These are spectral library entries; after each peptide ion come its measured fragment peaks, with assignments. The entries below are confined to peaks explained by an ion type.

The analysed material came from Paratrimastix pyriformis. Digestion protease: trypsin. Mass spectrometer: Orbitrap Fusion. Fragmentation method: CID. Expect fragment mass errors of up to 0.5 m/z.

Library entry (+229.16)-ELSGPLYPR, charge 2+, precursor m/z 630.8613
peak 254.23 / 1.8 y2-H2O
peak 255.14 / 31.7 y2-NH3
peak 272.20 / 16.1 y2
peak 331.31 / 22.4 a1
peak 359.26 / 58.9 b1
peak 360.20 / 1.7 b1 M+1
peak 418.26 / 11.7 y3-NH3
peak 435.31 / 10.7 y3
peak 444.27 / 8.6 a2
peak 472.27 / 31.5 b2
peak 473.22 / 2.6 b2 M+1
peak 541.35 / 4.9 b3-H2O
peak 559.29 / 26.4 b3
peak 621.84 / 31.3 parent-H2O^2+
peak 645.34 / 15.8 y5
peak 702.39 / 33.2 y6
peak 713.34 / 5.7 b5
peak 771.45 / 2.8 y7-H2O
peak 789.42 / 63.5 y7
peak 798.52 / 20.7 a6
peak 808.42 / 2.2 b6-H2O
peak 826.50 / 90.1 b6
peak 902.66 / 81.7 y8
peak 971.57 / 1.7 b7-H2O
peak 989.63 / 100.0 b7
peak 1086.72 / 5.5 b8
Assignment confidence: firm

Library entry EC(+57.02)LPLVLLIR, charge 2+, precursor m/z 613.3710
peak 175.12 / 2.7 y1
peak 272.14 / 13.0 b2-H2O
peak 288.23 / 11.9 y2
peak 290.11 / 8.3 b2
peak 385.17 / 17.5 b3-H2O
peak 401.27 / 32.2 y3
peak 402.13 / 1.6 y3 M+1
peak 403.19 / 12.2 b3
peak 412.30 / 34.3 y7^2+
peak 468.82 / 7.7 y8^2+
peak 482.24 / 4.6 b4-H2O
peak 514.37 / 61.9 y4
peak 515.28 / 3.8 y4 M+1
peak 595.27 / 23.5 b5-H2O
peak 604.51 / 9.4 parent-H2O^2+
peak 712.26 / 2.9 b6
peak 726.51 / 5.1 y6
peak 807.41 / 20.8 b7-H2O
peak 823.66 / 100.0 y7
peak 825.58 / 4.3 b7
peak 920.51 / 9.5 b8-H2O
peak 936.71 / 15.7 y8
peak 1033.75 / 6.1 b9-H2O
peak 1051.62 / 1.3 b9
Assignment confidence: firm